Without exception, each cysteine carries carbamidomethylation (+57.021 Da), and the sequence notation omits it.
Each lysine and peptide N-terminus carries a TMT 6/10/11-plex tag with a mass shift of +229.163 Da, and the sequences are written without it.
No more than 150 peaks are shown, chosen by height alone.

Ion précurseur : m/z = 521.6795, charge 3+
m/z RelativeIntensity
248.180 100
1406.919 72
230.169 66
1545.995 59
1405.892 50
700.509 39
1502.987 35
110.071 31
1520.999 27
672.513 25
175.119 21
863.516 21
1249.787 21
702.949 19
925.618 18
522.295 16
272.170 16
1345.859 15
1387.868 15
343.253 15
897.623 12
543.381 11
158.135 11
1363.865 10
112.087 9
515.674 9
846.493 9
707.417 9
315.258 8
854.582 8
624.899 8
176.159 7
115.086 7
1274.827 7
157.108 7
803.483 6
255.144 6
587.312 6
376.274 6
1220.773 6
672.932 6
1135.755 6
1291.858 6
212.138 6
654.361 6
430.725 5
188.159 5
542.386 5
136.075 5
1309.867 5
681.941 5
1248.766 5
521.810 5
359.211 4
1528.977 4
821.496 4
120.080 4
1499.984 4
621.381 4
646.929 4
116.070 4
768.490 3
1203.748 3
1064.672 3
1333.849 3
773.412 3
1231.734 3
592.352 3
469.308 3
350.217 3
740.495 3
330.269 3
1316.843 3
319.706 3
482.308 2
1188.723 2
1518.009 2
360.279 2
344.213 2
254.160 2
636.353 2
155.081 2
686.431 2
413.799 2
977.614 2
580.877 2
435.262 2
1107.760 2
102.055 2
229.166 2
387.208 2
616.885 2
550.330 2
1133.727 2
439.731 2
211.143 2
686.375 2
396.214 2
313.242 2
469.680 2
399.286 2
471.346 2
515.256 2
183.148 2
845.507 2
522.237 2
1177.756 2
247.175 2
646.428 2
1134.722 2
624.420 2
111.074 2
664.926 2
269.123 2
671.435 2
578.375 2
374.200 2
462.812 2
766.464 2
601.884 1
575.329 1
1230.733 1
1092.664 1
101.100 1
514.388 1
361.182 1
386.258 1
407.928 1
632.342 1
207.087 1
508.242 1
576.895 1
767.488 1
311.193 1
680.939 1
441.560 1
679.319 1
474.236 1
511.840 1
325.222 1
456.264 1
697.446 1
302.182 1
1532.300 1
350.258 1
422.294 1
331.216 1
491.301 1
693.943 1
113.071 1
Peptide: LKPGAPLRPR
Est. probability: 0.99
Modifications: only the fixed ones; Elemental formula: C66[13C]8H129N19[15N]2O15; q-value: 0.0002; Protein's organism: Nematostella vectensis; Observed mass: 1562.017 Da; Order taken from the database: none
Matched peaks: {"112.087": "R-NH3 immonium", "157.108": "y1-H2O", "175.119": "y1", "230.169": "tag ion", "254.160": "y2-H2O", "255.144": "y2-NH3", "272.170": "y2", "311.193": "y5-NH3++", "315.258": "a1", "319.706": "y5++", "343.253": "b1", "399.286": "b3++", "511.840": "b6++", "515.674": "prec-H2O+++", "592.352": "PGAPLR internal", "621.381": "y5-NH3", "646.428": "b8++", "672.513": "a2", "700.509": "b2", "766.464": "y7", "846.493": "y8-NH3", "854.582": "b4", "863.516": "y8", "897.623": "a5", "925.618": "b5", "1107.760": "a7", "1135.755": "b7", "1203.748": "y9-NH3", "1220.773": "y9", "1274.827": "b8-NH3", "1291.858": "b8"}

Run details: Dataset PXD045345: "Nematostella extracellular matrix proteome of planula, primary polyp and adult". The analysed material came from Nematostella vectensis. Sample details: material: decellularized mesoglea (extracellular matrix). Protease for the digest: trypsin. Instrument used: Q Exactive.